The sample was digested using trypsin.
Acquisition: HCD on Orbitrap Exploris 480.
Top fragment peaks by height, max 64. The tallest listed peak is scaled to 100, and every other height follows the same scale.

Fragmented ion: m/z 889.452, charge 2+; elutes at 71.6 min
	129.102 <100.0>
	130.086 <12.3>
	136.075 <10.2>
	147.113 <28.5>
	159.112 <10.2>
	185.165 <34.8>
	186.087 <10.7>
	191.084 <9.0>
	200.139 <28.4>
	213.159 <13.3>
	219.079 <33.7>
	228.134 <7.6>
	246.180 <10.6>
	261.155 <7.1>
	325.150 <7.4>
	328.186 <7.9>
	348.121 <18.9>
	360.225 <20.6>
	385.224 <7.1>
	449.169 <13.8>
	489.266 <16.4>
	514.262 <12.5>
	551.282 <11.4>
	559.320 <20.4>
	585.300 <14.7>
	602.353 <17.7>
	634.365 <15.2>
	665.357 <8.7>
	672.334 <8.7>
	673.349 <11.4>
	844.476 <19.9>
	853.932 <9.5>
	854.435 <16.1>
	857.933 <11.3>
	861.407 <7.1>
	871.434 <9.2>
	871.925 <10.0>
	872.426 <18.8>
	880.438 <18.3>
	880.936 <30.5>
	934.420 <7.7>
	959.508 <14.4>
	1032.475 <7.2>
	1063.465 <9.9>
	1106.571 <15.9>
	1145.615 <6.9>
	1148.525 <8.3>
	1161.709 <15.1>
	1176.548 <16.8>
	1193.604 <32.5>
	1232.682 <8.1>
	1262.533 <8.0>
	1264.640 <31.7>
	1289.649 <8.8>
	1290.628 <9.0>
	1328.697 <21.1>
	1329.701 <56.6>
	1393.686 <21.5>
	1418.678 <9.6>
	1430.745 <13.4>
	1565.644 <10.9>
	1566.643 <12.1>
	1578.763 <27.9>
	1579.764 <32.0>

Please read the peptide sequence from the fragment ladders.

The precursor, m/z 889.452 with charge state 2+, has neutral mass 1776.889 Da.

Reading from the C-terminal end, the y series starts at water plus a proton (19.018):
y1 147.113: +128.095 = K
y2 246.180: +99.067 = V
y3 360.225: +114.045 = N
y4 489.266: +129.041 = E
y5 602.353: +113.087 = L/I
y7 844.476: +242.123 = a gap consistent with E + L/I, or K + N
y8 959.508: +115.032 = D
y9 1106.571: +147.063 = F
y10 1193.604: +87.033 = S
y11 1264.640: +71.036 = A
y12 1393.686: +129.046 = E
y14 1578.763: +185.077 = a gap consistent with A + N, or G + Q
Last y -> MH+ (whole peptide): 199.13 = a gap consistent with A + K

Series: b; read from: N-terminus; start: a proton (1.007):
b2 200.139: +199.132 = a gap consistent with A + K
b4 385.224: +185.085 = a gap consistent with A + N, or G + Q
b5 514.262: +129.038 = E
b6 585.300: +71.038 = A
b7 672.334: +87.034 = S
b9 934.420: +262.086 = a gap consistent with D + F, or M + M
b10 1063.465: +129.045 = E
b11 1176.548: +113.083 = L/I
b12 1289.649: +113.101 = L/I
b13 1418.678: +129.029 = E
Last b -> MH+ - H2O (whole peptide): 341.21 = an open gap

Reading, N- to C-terminus: [199.132 Da][185.085 Da]EASFDELLENVK (unresolved stretches are given as masses). L = Leu or Ile.

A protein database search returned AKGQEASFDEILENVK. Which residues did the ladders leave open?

Gap 199.132 -> AK (199.132)
Gap 185.085 -> GQ (185.080)
Whole peptide: calculated 1776.889 Da, measured 1776.889.

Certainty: very strong
What each peak is: y1-H2O = 129.102; y1-NH3 = 130.086; y1 = 147.113; internal-GQ = 186.087; b2 = 200.139; y2 = 246.180; y3 = 360.225; b4 = 385.224; y4 = 489.266; b5 = 514.262; b6 = 585.300; y5 = 602.353; b7 = 672.334; y7 = 844.476; y15++ = 853.932; y15++ isotope = 854.435; parent-H2O++ = 880.438; parent-NH3++ = 880.936; b9 = 934.420; y8 = 959.508; b10 = 1063.465; y9 = 1106.571; b11 = 1176.548; y10 = 1193.604; y11 = 1264.640; b12 = 1289.649; y12 = 1393.686; b13 = 1418.678; y14 = 1578.763; y14 isotope = 1579.764
Probable co-eluting peptide: M[Oxidation]AETPSGMLNAVGLQNK, charge 2, m/z 888.93; its peaks: b2 = 219.079; y2 = 261.155; b3 = 348.121; b4 = 449.169; y5 = 559.320; y13 = 1328.697